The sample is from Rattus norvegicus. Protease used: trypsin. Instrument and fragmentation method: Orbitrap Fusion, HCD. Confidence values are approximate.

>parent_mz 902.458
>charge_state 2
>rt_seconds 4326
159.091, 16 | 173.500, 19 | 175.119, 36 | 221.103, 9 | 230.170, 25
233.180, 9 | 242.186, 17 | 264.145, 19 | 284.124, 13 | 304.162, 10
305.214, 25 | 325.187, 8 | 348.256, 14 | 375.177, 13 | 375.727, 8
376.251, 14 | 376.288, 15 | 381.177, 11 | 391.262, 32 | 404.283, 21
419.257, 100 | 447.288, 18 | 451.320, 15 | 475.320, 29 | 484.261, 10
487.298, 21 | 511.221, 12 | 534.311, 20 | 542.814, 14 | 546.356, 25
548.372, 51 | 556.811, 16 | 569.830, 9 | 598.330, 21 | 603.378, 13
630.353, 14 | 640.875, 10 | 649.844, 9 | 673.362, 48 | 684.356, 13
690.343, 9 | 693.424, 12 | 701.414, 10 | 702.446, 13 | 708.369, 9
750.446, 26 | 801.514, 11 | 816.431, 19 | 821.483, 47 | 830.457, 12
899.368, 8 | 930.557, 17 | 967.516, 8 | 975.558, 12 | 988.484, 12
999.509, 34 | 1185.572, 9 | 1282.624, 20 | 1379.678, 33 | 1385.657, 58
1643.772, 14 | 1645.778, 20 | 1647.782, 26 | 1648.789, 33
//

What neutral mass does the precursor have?
Neutral mass = 2 × (m/z − 1.00728) = 1802.901 Da.

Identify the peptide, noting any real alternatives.
(+304.21)-NPGGWWEGELQAR (0.99)

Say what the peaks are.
[(419.257, "b1+"), (1385.657, "y12+"), (673.362, "y6+"), (175.119, "y1+"), (391.262, "a1+"), (305.214, "cleaved tag"), (598.330, "y5-H2O+"), (487.298, "y4+"), (816.431, "b5+"), (159.091, "immonium W"), (630.353, "b4+"), (988.484, "y8+")]